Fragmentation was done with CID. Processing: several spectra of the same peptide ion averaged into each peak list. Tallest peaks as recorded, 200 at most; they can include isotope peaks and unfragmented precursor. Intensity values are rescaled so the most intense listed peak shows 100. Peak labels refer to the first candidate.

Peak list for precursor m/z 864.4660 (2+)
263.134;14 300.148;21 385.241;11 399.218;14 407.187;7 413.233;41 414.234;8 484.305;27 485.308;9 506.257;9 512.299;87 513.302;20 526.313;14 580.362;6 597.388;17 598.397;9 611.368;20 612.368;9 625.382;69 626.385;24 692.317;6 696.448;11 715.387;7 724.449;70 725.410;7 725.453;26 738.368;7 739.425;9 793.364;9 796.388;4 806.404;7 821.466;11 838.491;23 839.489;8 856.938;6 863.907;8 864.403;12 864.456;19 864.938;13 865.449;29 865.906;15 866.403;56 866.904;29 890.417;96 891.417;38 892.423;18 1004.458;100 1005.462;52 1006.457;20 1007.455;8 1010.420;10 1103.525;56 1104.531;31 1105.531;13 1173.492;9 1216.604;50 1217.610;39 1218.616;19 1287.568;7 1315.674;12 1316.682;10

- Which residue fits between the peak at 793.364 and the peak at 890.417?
  A difference of 97.053 is observed; it matches proline (P), residue mass 97.053.

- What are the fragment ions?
  407.187: y3 +MEK, 506.257: y4 +V, 692.317: y6 +GE, 793.364: y7 +T, 890.417: y8 +P, 1004.458: y9 +N, 1103.525: y10 +V, 1216.604: y11 +L, 1315.674: y12 +V, 300.148: b3 +GLE, 413.233: b4 +L, 512.299: b5 +V, 625.382: b6 +L, 724.449: b7 +V, 838.491: b8 +N, 821.466: b8-NH3, 385.241: a4, 484.305: a5, 597.388: a6, 696.448: a7, 864.456: p(2+), 414.234: b4 iso1, 485.308: a5 iso1, 513.302: b5 iso1, 598.397: a6 iso1, 626.385: b6 iso1, 725.453: b7 iso1, 839.489: b8 iso1, 891.417: y8 iso1, 892.423: y8 iso2, 1005.462: y9 iso1, 1006.457: y9 iso2, 1007.455: y9 iso3, 1104.531: y10 iso1, 1105.531: y10 iso2, 1217.610: y11 iso1, 1218.616: y11 iso2, 1316.682: y12 iso1

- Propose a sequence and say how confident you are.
  GLELVLVNPTGEVMEK [very high, 99%]